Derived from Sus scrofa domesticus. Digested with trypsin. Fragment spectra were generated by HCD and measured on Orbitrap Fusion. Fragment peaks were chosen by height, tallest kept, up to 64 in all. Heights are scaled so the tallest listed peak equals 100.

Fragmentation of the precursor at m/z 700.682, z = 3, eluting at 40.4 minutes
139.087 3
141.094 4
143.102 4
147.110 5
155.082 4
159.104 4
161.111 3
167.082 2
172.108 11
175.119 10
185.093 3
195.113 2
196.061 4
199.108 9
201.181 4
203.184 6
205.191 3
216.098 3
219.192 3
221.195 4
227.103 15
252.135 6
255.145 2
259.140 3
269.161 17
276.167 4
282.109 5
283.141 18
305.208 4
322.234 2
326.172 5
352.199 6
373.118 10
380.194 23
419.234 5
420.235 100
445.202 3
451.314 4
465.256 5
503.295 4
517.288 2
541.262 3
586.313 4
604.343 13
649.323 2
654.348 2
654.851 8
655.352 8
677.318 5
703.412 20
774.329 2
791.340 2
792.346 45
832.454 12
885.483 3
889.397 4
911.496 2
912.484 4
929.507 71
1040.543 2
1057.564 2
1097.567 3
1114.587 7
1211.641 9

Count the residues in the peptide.
The peptide has 16 residues.

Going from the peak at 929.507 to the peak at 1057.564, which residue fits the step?
Peak-to-peak difference 128.057; matches glutamine (Q), residue mass 128.059.

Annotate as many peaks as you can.
- y1 +R, 175.12
- y2 +T, 276.17
- y4 +NI, 503.30
- y5 +T, 604.34
- y6 +V, 703.41
- y7 +E, 832.45
- y8 +P, 929.51
- y8++, 465.26
- y9 +Q, 1057.56
- y10 +G, 1114.59
- y11 +P, 1211.64
- y12++ +P, 654.85
- b2 +[+304.2054]-DP, 517.29
- b3 +C[+57.0215], 677.32
- b4 +D, 792.35
- b5 +P, 889.40
- y2-NH3, 259.14
- y8-H2O, 911.50
- y8-NH3, 912.48
- y9-NH3, 1040.54
- y10-NH3, 1097.57
- a3, 649.32
- internal PG, 155.08
- internal PP, 195.11
- internal PE-CO, 199.11
- internal TN, 216.10
- internal PE, 227.10
- internal PPG, 252.14
- internal PGQ, 283.14
- internal PEV, 326.17
- internal PC[+57.0215]D, 373.12
- internal PPGQ, 380.19
- internal PEVTN, 541.26
- internal PEVTNI, 654.35
- y12++ iso1, 655.35

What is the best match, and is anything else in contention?
[+304.2054]-DPC[+57.0215]DPPGQPEVTNITR [0.99]